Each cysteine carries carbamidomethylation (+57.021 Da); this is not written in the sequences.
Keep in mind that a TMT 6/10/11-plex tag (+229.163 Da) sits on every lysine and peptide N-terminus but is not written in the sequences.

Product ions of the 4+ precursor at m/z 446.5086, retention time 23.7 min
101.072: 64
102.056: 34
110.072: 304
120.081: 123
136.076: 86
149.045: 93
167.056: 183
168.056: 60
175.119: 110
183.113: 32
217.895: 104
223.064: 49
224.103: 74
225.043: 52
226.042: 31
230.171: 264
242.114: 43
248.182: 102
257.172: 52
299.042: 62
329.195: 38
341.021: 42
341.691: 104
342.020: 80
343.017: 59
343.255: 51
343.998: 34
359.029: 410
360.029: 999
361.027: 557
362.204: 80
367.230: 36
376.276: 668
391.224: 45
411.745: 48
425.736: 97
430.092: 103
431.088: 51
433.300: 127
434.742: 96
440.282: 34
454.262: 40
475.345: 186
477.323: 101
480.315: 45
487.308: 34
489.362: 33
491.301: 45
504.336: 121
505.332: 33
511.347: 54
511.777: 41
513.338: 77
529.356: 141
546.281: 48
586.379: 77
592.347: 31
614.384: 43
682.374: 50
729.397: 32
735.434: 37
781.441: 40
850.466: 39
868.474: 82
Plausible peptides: {"SHIDVSPGSAQVK": 0.98}
Modifications: only the fixed ones; Precursor error: +0.6 ppm; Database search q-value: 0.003; Observed mass: 1782.005 Da; Stretches of unproven order: S1-H2, I3-D4, P7-G8, S9-Q11
Annotation: 376.276 (y_1); 475.345 (y_2); 454.262 (b_2); 682.374 (b_4); 341.691 (b_4 2+); 781.441 (b_5); 391.224 (b_5 2+); 868.474 (b_6); 434.742 (b_6 2+); 511.777 (b_8 2+); 586.379 (y_3-NH3); 850.466 (b_6-H2O); 425.736 (b_6-H2O 2+); 224.103 (int SPG-H2O); 242.114 (int SPG); 101.072 (immonium Q); 110.072 (immonium H); 230.171 (tag ion)

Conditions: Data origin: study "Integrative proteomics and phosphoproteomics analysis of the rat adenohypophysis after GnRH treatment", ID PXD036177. The material is from Rattus norvegicus. Sample details: material: adenohypophysis; multiplexed conditions: negative control and GnRH (gonadorelin) treated. The proteins had been digested by trypsin. The measurements used Q Exactive HF as the mass spectrometer and HCD for fragmentation.